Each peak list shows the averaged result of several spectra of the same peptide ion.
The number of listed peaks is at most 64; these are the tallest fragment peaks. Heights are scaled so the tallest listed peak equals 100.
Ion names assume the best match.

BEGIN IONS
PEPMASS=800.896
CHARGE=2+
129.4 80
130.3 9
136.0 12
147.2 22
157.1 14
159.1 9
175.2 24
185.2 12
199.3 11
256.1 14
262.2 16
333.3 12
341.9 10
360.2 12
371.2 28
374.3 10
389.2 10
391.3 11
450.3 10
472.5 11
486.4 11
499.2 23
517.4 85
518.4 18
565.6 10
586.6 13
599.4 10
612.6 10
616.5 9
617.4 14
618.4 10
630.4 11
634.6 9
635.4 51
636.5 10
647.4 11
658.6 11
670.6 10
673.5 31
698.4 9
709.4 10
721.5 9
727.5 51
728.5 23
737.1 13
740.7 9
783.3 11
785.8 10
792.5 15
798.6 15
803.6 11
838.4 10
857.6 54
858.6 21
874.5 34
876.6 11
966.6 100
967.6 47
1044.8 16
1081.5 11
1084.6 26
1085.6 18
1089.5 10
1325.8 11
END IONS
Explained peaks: [(966.6, "y10"), (517.4, "y5"), (635.4, "b5"), (727.5, "y7"), (967.6, "y10 M+1"), (874.5, "b8"), (1084.6, "b10"), (728.5, "y7 M+1"), (147.2, "y1"), (1085.6, "b10 M+1"), (518.4, "y5 M+1"), (262.2, "y2"), (798.6, "y8"), (617.4, "b5-H2O"), (737.1, "y14(2+)"), (333.3, "y3"), (1325.8, "y13"), (803.6, "b7"), (391.3, "b3"), (630.4, "y6"), (1081.5, "y11"), (636.5, "b5 M+1"), (670.6, "b13(2+)"), (374.3, "b3-NH3")]
Match: KFDEDPAAPLPSADK [0.99]
Monoisotopic mass: 1599.7781 Da; Order not shown by the fragments: P6-A7, P11-S12

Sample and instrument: This one is from Zea mays. Fragmentation: HCD. Fragment tolerance: 0.5 m/z.